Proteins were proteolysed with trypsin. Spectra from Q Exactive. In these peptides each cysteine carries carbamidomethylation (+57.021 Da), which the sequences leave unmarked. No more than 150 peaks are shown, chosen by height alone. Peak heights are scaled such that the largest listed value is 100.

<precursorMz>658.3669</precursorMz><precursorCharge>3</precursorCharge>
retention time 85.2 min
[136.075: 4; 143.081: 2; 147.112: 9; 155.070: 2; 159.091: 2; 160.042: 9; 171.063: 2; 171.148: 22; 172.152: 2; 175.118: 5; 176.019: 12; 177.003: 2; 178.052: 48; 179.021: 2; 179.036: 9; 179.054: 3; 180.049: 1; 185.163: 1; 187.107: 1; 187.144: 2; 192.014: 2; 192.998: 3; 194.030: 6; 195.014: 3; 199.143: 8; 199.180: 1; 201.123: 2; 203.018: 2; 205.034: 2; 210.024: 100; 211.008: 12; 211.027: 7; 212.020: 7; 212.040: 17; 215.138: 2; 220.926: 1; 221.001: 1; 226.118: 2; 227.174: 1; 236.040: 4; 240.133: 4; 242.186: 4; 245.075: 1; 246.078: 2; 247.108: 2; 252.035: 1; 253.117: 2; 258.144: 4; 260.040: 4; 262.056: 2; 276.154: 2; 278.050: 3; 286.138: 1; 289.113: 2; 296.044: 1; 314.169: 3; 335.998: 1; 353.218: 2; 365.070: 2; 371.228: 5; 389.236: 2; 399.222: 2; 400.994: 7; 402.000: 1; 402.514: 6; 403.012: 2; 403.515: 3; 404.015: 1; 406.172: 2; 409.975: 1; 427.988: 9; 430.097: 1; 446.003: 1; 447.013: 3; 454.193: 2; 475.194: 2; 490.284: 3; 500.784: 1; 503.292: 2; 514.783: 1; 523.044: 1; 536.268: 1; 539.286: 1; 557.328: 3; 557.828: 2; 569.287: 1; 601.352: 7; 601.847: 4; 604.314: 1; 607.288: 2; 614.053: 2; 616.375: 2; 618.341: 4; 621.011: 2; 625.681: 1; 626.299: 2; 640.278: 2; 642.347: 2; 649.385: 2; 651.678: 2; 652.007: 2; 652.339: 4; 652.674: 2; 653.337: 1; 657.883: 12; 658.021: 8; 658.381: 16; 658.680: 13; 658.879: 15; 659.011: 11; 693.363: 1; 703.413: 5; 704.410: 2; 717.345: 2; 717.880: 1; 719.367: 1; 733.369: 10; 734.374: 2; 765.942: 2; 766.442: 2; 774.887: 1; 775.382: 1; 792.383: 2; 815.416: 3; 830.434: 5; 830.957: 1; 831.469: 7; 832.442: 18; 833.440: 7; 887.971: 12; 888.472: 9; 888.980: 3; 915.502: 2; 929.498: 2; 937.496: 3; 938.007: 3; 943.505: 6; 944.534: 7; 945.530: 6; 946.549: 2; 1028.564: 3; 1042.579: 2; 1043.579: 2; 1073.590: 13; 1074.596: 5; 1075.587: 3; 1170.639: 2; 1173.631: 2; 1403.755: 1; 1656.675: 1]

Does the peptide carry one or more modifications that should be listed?
None.

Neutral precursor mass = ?
1972.079 Da, obtained as 3 × (m/z − 1.00728).

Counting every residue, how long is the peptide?
The peptide is 17 residues long.

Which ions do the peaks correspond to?
y1+ +K = 147.112; y2+ +E = 276.154; y3+ +I = 389.236; y4+ +T = 490.284; y5+ +Q = 618.341; y6+ +D = 733.369; y7+ +V = 832.442; y10+ +DLI = 1173.631; y13++ +KTK = 765.942; y15++ +DE = 887.971; y16++ +V = 937.496; b2+ +VV = 199.143; b3+ +D = 314.169; b9+ = 1028.564; b9++ = 514.783; y2-H2O+ = 258.144; y3-H2O+ = 371.228; y7-NH3+ = 815.416; a2+ = 171.148; a2+ M+1 = 172.152; y6+ M+1 = 734.374; y13++ M+1 = 766.442; y7+ M+1 = 833.440; y15++ M+1 = 888.472; y15++ M+2 = 888.980

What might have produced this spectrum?
VVDEKTKDLIVDQTIEK - very high

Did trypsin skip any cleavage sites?
2 altogether: after K5 and K7.

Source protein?
Protein numb homolog (NUMB, P49757, Homo sapiens), residues 97 to 113 (shared; other genes: 1).

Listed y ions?
y1, y2, y3, y4, y5, y6, y7, y10, y13, y15 and y16.

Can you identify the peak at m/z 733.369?
The peak at m/z 733.369 comes from y6+, that is, the last 6 residues (DQTIEK), charge 1+.